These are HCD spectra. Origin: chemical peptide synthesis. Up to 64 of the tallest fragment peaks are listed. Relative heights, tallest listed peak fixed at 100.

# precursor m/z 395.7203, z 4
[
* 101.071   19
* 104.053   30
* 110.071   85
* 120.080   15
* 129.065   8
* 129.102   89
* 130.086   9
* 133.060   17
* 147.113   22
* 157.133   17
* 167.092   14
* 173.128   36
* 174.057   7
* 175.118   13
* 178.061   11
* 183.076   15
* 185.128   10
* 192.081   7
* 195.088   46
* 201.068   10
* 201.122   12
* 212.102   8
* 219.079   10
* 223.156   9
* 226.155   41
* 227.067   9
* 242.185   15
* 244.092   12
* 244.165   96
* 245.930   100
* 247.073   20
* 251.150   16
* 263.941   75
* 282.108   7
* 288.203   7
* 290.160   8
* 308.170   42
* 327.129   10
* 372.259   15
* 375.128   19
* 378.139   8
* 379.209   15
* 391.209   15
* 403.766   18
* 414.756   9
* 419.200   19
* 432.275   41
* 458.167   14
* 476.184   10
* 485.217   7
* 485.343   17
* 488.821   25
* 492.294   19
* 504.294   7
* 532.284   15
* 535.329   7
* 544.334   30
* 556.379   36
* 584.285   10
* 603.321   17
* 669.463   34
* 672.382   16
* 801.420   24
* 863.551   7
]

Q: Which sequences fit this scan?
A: MDQTQLGHLALKPK
How sure: confident, 99%

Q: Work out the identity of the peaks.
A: 101.071 [Imm-Q], 104.053 [Imm-M], 110.071 [Imm-H], 129.102 [y1-H2O], 130.086 [y1-NH3], 147.113 [y1], 219.079 [a2], 226.155 [y2-H2O], 244.165 [y2], 247.073 [b2], 308.170 [int(LGH)], 372.259 [y3], 375.128 [b3], 379.209 [int(GHLA)], 403.766 [y7 2+], 432.275 [y8 2+], 458.167 [b4-H2O], 476.184 [b4], 485.343 [y4], 488.821 [y9 2+], 544.334 [y10-NH3 2+], 556.379 [y5], 669.463 [y6], 863.551 [y8]

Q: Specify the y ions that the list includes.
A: y1, y2, y3, y4, y5, y6, y7, y8 and y9.

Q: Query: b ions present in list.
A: b2, b3 and b4.